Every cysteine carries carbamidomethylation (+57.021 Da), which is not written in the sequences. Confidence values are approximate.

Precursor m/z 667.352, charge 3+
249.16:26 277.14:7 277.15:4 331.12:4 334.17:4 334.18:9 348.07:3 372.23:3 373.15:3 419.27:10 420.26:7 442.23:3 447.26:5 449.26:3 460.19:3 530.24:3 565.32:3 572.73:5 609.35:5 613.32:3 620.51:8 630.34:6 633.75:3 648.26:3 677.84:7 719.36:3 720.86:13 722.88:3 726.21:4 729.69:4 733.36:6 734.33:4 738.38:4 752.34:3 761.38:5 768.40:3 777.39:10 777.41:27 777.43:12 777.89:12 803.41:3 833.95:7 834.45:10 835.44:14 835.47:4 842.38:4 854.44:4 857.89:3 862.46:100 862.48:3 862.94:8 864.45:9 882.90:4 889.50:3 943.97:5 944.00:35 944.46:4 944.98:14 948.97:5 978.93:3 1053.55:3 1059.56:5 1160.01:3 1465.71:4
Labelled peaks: y4 (609.35) | y5 (738.38) | y6 (835.44) | y11²⁺ (720.86) | y12²⁺ (777.41) | y13²⁺ (833.95) | y14²⁺ (862.46) | y15²⁺ (944.00) | b2 (277.15) | b3 (334.18) | b4 (447.26) | b13²⁺ (777.89) | y12-H2O²⁺ (768.40) | a2 (249.16) | y13²⁺ iso1 (834.45)
What it could be:
- IYGILSENFKPEYWIK - secure, 99%
Formula: C98H142N20O25
Calculated monoisotopic mass: 1999.0455 Da
Matched intensity: 54%
Bond coverage: 9 of 15
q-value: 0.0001
Protein match: Glutamyl-tRNA(Gln) amidotransferase subunit D (gatD, A0ABY6HUC2)
Position in protein: 151-166

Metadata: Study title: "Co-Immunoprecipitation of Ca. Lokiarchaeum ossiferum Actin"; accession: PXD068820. Taxon: Candidatus Lokiarchaeum ossiferum. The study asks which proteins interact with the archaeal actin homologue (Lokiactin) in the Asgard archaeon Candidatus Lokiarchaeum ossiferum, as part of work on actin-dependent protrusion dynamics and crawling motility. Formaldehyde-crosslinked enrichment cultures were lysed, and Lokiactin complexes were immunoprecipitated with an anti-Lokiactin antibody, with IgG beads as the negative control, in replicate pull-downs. The sample: material: formaldehyde-crosslinked cell lysate; treatment: anti-Lokiactin antibody pull-down; extract: immunoprecipitation, on-bead digest. For digestion, trypsin was used. Instrument of acquisition: timsTOF HT.